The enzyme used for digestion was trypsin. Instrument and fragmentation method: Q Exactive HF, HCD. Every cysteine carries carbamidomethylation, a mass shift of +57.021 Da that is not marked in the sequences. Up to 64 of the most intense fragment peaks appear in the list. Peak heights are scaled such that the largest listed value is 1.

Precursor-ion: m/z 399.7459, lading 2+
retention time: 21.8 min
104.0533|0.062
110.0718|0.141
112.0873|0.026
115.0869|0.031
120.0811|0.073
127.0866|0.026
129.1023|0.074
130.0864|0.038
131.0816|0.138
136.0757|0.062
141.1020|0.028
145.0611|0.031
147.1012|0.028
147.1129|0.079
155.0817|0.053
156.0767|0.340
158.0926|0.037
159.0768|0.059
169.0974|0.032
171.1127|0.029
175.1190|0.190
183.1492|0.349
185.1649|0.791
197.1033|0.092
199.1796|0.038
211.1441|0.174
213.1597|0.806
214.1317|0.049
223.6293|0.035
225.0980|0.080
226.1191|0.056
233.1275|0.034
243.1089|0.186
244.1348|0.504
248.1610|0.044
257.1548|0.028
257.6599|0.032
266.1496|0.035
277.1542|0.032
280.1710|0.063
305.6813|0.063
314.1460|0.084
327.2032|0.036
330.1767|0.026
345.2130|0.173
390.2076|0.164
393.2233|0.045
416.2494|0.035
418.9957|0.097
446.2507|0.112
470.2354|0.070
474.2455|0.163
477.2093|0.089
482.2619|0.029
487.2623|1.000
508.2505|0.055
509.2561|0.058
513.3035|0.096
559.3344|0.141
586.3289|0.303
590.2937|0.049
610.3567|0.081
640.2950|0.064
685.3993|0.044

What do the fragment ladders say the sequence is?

In neutral form, the 2+ precursor at m/z 399.7459 has a mass of 797.477 Da.

The y series is read from the C-terminus and starts from water plus a proton (19.018):
y1 175.1190: +156.1012 = R
y 390.2076: +215.0886 = a gap that could be N + T, or Q + S
y 487.2623: +97.0547 = P
y 586.3289: +99.0666 = V
y 685.3993: +99.0704 = V
From the final y ion to the whole peptide (MH+): 113.09 = L/I

Together the steps give LVVP<215.0886>R, with each open stretch written as its mass. Any L could be I.

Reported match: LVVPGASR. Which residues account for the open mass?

- GAS: calculated 215.091, observed 215.0886
Its calculated mass is 797.476 Da, and the precursor gives 797.477.

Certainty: high, 99%
Marked peaks: 175.1190: y1 | 390.2076: y4 | 487.2623: y5 | 244.1348: y5^2 | 586.3289: y6 | 685.3993: y7 | 213.1597: b2 | 158.0926: y1-NH3 | 470.2354: y5-NH3 | 185.1649: a2 | 127.0866: PG-CO internal | 131.0816: AS-CO internal | 155.0817: PG internal | 159.0768: AS internal | 226.1191: PGA internal | 112.0873: immonium R-NH3